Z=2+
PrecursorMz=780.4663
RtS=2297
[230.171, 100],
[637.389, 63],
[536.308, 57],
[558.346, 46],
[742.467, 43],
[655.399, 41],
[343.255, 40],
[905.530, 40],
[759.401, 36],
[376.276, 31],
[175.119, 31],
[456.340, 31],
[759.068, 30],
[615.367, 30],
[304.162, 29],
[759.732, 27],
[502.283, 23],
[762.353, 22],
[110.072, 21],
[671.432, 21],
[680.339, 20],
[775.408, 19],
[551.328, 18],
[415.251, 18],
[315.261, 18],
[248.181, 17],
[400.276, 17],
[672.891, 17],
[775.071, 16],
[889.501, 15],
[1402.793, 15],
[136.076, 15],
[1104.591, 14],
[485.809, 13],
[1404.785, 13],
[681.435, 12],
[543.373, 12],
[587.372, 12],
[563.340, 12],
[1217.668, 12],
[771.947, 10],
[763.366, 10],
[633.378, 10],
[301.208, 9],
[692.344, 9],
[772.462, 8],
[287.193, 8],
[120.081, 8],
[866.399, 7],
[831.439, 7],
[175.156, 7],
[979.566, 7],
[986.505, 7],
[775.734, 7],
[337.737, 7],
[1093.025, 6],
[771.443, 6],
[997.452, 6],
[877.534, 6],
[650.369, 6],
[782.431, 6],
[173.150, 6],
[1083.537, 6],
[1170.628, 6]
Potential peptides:
  [+229.1629]-IISQAYPE[-18.0106]AK[+229.1629] [fairly high, 85%]
Modifications: a TMT 6/10/11-plex tag on the N-terminus, dehydration on E8 and a TMT 6/10/11-plex tag on K10
Monoisotopic mass: 1558.9125 Da
Error: +3.6 ppm
Bonds covered: 8 of 9
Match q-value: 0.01
Ions assigned: 230.171 is tag ion; 637.389 is y4-H2O; 558.346 is y3; 742.467 is b5; 655.399 is y4; 343.255 is b1; 905.530 is b6; 376.276 is y1; 456.340 is b2; 671.432 is b4; 315.261 is a1; 889.501 is y6; 136.076 is imm Y; 1104.591 is y8; 543.373 is b3; 1217.668 is y9; 771.947 is precursor-NH3++; 877.534 is a6

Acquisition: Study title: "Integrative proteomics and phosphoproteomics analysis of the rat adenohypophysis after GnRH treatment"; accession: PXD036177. The sample is from Rattus norvegicus. Experimental condition: material: adenohypophysis; multiplexed conditions: negative control and GnRH (gonadorelin) treated. Proteins were subjected to digestion with trypsin. Mass spectrometer: Q Exactive HF. Fragmentation method: HCD.